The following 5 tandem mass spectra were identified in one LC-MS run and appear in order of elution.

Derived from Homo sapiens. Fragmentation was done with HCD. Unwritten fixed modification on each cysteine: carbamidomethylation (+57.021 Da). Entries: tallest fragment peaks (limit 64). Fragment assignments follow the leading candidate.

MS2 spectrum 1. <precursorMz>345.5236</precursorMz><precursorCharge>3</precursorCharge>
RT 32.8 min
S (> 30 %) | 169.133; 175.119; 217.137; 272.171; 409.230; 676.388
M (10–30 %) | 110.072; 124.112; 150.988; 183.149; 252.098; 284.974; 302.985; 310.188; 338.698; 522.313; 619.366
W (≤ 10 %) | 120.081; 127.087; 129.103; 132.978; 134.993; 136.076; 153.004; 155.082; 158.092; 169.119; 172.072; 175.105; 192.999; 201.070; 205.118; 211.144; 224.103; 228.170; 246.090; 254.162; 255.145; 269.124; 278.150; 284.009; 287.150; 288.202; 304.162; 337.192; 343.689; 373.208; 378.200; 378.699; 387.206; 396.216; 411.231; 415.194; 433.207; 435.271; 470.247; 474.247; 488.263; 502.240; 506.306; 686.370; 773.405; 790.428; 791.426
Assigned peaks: 175.12 -> y1; 272.17 -> y2; 409.23 -> y3; 205.12 -> y3^2; 522.31 -> y4; 619.37 -> y5; 310.19 -> y5^2; 676.39 -> y6; 338.70 -> y6^2; 790.43 -> y7; 158.09 -> y1-NH3; 254.16 -> y2-H2O; 255.15 -> y2-NH3; 773.41 -> y7-NH3; 387.21 -> y7-NH3^2; 217.14 -> a2; 127.09 -> int(GP-CO); 155.08 -> int(GP); 172.07 -> int(NG); 183.15 -> int(PL-CO); 211.14 -> int(PL); 246.09 -> int(MN); 269.12 -> int(NGP); 110.07 -> imm H
Likeliest peptide: IMNGPLHPR (0.99)
Precursor mass error: -0.1 ppm

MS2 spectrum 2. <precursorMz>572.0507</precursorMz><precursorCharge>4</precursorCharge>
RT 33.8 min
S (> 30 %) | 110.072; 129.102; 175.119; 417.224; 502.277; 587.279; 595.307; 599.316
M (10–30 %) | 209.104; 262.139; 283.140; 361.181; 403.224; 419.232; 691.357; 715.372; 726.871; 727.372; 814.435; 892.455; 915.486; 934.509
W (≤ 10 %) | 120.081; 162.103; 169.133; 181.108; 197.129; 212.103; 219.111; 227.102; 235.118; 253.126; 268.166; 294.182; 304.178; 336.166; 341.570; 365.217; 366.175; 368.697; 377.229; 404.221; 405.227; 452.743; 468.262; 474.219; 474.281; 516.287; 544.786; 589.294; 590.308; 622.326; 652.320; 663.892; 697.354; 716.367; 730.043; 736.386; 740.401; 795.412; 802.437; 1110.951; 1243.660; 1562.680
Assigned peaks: 175.12 -> y1; 361.18 -> y3; 587.28 -> y5; 715.37 -> y6; 814.44 -> y7; 915.49 -> y8; 599.32 -> y11^2; 691.36 -> y13^2; 726.87 -> y14^2; 795.41 -> y15^2; 892.46 -> y17^2; 595.31 -> y17^3; 730.04 -> y21^3; 294.18 -> b3; 365.22 -> b4; 502.28 -> b5; 417.22 -> b8^2; 452.74 -> b9^2; 544.79 -> b11^2; 736.39 -> b15^2; 697.35 -> y6-H2O; 590.31 -> y11-H2O^2; 727.37 -> b15-H2O^2; 474.28 -> a5; 169.13 -> int(PV-CO); 181.11 -> int(AH-CO); 197.13 -> int(PV); 209.10 -> int(AH); 227.10 -> int(PE); 235.12 -> int(HP); 268.17 -> int(PVA); 283.14 -> int(PGQ); 405.23 -> int(PVAH); 110.07 -> imm H
Likeliest peptide: PPVAHPPHAPSPGQTVKPEADR (0.99)
Precursor mass error: +1.1 ppm | Organism: Homo sapiens

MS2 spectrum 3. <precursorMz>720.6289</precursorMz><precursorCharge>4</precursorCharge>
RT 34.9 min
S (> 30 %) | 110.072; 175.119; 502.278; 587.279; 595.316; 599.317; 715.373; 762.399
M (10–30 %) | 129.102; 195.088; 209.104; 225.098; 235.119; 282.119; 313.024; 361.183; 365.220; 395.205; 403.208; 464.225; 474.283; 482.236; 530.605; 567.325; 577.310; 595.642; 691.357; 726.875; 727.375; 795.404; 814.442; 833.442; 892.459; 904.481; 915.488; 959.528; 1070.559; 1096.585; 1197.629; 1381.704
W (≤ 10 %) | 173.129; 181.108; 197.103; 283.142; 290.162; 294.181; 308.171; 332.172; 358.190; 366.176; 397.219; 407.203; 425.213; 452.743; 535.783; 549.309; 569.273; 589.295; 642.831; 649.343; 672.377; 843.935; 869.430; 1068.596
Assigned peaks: 175.12 -> y1; 361.18 -> y3; 587.28 -> y5; 715.37 -> y6; 358.19 -> y6^2; 814.44 -> y7; 915.49 -> y8; 1197.63 -> y11; 599.32 -> y11^2; 642.83 -> y12^2; 1381.70 -> y13; 691.36 -> y13^2; 726.88 -> y14^2; 795.40 -> y15^2; 530.61 -> y15^3; 843.94 -> y16^2; 892.46 -> y17^2; 762.40 -> y22^3; 425.21 -> b4; 482.24 -> b5; 595.32 -> b6; 959.53 -> b10; 1096.59 -> b11; 569.27 -> y5-H2O; 407.20 -> b4-H2O; 464.23 -> b5-H2O; 577.31 -> b6-H2O; 173.13 -> a2; 397.22 -> a4; 567.33 -> a6; 1068.60 -> a11; 181.11 -> int(AH-CO); 195.09 -> int(HG); 197.10 -> int(SH-CO); 209.10 -> int(AH); 225.10 -> int(SH); 235.12 -> int(HP); 282.12 -> int(SHG); 283.14 -> int(PGQ); 294.18 -> int(PPV); 308.17 -> int(HGL); 332.17 -> int(HPP); 365.22 -> int(GLPP); 395.21 -> int(LSHG); 403.21 -> int(AHPP); 502.28 -> int(PPVAH); 110.07 -> imm H; 727.38 -> y14^2 isotope
Likeliest peptide: SLSHGLPPVAHPPHAPSPGQTVKPEADR (0.99)
Precursor mass error: +0.9 ppm | Organism: Homo sapiens

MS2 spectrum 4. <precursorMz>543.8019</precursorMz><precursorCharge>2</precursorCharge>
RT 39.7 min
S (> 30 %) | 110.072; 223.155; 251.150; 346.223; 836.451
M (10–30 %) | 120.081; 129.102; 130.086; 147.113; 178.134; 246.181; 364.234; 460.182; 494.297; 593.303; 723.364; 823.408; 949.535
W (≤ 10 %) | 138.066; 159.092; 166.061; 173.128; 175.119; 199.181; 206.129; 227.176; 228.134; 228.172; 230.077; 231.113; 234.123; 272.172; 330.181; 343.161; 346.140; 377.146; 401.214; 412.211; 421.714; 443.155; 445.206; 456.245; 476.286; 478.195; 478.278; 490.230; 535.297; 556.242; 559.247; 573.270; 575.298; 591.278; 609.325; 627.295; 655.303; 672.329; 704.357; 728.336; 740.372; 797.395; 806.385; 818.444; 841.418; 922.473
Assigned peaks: 147.11 -> y1; 246.18 -> y2; 494.30 -> y4; 609.33 -> y5; 723.36 -> y6; 836.45 -> y7; 949.54 -> y8; 251.15 -> b2; 364.23 -> b3; 478.28 -> b4; 593.30 -> b5; 740.37 -> b6; 841.42 -> b7; 129.10 -> y1-H2O; 130.09 -> y1-NH3; 228.17 -> y2-H2O; 476.29 -> y4-H2O; 818.44 -> y7-H2O; 346.22 -> b3-H2O; 575.30 -> b5-H2O; 823.41 -> b7-H2O; 412.21 -> b7-H2O^2; 922.47 -> b8-H2O; 223.16 -> a2; 199.18 -> int(LI-CO); 227.18 -> int(LI); 228.13 -> int(IN); 230.08 -> int(ND); 343.16 -> int(IND); 377.15 -> int(NDF); 456.25 -> int(LIND); 478.20 -> int(NDFT); 490.23 -> int(INDF); 110.07 -> imm H; 120.08 -> imm F
Likeliest peptide: HLINDFTVK (0.99)
Precursor mass error: +2.1 ppm | Organism: Homo sapiens

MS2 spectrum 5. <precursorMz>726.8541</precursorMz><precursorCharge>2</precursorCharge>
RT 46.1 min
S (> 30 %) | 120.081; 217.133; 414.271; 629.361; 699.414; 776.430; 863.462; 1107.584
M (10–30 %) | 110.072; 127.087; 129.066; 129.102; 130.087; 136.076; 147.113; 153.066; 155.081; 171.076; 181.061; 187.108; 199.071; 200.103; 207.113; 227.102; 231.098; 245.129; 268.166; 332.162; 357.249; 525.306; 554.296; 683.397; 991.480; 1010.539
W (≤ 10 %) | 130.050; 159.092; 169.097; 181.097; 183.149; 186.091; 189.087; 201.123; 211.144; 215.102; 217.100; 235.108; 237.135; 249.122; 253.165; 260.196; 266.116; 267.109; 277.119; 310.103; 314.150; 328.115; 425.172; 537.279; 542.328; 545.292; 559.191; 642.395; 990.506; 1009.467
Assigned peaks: 147.11 -> y1; 260.20 -> y2; 357.25 -> y3; 414.27 -> y4; 542.33 -> y5; 629.36 -> y6; 776.43 -> y7; 863.46 -> y8; 1010.54 -> y9; 1107.58 -> y10; 554.30 -> y10^2; 129.10 -> y1-H2O; 130.09 -> y1-NH3; 525.31 -> y5-NH3; 545.29 -> y10-H2O^2; 199.07 -> b2-H2O; 328.12 -> b3-H2O; 189.09 -> a2; 127.09 -> int(GP-CO); 155.08 -> int(GP); 183.15 -> int(PL-CO); 207.11 -> int(FS-CO); 211.14 -> int(PL); 217.13 -> int(PF-CO); 227.10 -> int(EP); 235.11 -> int(FS); 245.13 -> int(PF); 268.17 -> int(GPL); 314.15 -> int(PFS-H2O); 332.16 -> int(PFS); 120.08 -> imm F
Likeliest peptide: ESEPFSFSQGPLK (0.99)
Precursor mass error: +0.3 ppm | Organism: Homo sapiens